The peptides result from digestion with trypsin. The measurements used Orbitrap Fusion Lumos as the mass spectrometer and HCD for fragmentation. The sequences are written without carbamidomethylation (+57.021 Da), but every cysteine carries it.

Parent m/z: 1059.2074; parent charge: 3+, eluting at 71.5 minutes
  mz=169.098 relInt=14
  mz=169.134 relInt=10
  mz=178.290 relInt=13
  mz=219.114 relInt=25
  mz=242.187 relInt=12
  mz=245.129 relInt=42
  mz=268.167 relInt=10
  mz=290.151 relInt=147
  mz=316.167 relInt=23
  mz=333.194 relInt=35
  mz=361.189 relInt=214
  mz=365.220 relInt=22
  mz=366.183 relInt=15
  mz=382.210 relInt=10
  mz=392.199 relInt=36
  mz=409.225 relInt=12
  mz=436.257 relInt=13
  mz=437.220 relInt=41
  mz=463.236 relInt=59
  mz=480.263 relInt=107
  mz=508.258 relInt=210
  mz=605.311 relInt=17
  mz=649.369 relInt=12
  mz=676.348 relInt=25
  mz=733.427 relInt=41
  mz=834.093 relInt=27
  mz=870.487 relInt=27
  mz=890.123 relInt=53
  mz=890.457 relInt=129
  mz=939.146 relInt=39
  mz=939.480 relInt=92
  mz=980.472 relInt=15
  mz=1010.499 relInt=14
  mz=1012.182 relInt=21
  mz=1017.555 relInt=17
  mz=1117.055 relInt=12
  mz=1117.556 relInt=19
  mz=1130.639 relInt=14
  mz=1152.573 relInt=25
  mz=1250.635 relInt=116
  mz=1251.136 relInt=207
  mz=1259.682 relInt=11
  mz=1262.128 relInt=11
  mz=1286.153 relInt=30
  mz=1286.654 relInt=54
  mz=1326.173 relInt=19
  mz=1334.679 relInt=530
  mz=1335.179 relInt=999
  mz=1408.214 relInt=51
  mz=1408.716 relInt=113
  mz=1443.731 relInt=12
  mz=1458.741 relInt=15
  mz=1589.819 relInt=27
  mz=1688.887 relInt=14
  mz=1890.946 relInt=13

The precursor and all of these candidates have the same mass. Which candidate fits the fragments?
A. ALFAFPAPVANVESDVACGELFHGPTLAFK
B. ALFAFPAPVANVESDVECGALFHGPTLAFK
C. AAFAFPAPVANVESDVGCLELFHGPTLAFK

C fits best. Per candidate, the matched b and y ions number 6 for A, 5 for B and 22 for C.

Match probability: 99%
Annotated peaks:
365.220 y3
733.427 y7
870.487 y8
1017.555 y9
1130.639 y10
1259.682 y11
1589.819 y14
1688.887 y15
1890.946 y17
1010.499 y18(2+)
1117.055 y20(2+)
1152.573 y21(2+)
1250.635 y23(2+)
1286.153 y24(2+)
1334.679 y25(2+)
1408.214 y26(2+)
1443.731 y27(2+)
290.151 b3
361.189 b4
508.258 b5
605.311 b6
676.348 b7
1326.173 y25-NH3(2+)
333.194 a4
480.263 a5
169.098 int(PA)
219.114 int(AF)
245.129 int(FP)
268.167 int(APV)
316.167 int(AFP)
366.183 int(FAF)
382.210 int(PVAN)
436.257 int(PAPVA)
437.220 int(AFAF)
463.236 int(FAFP)
1117.556 y20(2+) 13C
1251.136 y23(2+) 13C
1286.654 y24(2+) 13C
1335.179 y25(2+) 13C
1408.716 y26(2+) 13C